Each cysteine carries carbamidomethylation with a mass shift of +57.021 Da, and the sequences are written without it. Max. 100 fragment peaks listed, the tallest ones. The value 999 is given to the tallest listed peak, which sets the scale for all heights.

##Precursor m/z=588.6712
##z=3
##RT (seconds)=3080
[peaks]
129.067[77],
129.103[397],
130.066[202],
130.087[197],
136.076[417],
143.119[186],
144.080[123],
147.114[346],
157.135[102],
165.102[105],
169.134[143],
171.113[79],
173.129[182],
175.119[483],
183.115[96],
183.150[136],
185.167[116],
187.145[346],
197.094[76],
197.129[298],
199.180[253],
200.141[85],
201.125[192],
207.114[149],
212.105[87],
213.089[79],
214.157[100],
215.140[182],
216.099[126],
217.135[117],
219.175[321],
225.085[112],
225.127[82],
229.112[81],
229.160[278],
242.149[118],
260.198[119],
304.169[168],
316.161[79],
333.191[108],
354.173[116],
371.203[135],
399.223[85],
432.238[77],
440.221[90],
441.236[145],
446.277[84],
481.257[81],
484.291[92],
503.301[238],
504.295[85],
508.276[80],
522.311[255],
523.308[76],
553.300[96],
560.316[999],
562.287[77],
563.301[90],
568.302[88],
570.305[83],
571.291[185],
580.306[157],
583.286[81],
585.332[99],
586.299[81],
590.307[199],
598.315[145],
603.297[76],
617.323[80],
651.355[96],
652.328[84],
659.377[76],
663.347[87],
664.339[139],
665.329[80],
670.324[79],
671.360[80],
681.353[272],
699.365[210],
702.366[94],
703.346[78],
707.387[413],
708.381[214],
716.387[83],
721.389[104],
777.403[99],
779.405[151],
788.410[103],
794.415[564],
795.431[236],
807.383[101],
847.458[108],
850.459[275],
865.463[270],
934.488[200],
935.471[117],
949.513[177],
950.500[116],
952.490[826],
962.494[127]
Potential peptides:
- FK[Formyl]ILDAVVAQEPLHR - uncertain
- [Formyl]-FKILDAVVAQEPLHR - outside chance
These differ only in where the modification sits.
Neutral mass: 1762.992 Da
Matched peaks (best match): y1 175.12, b2 304.17, b7-H2O++ 399.22, b9-H2O++ 484.29, y4 522.31, y10++ 560.32, y5 651.36, b6-NH3 699.37, b6 716.39, y6 779.41, b14++ 795.43, y7 850.46, y8 949.51

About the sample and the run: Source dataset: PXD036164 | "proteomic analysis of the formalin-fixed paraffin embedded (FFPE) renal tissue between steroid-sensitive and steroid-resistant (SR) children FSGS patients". Sample from Homo sapiens. Experimental condition: material: kidney biopsy, formalin-fixed paraffin-embedded; clinical group: focal segmental glomerulosclerosis (children). Proteins were cut into peptides with trypsin. These are HCD spectra acquired on Q Exactive HF.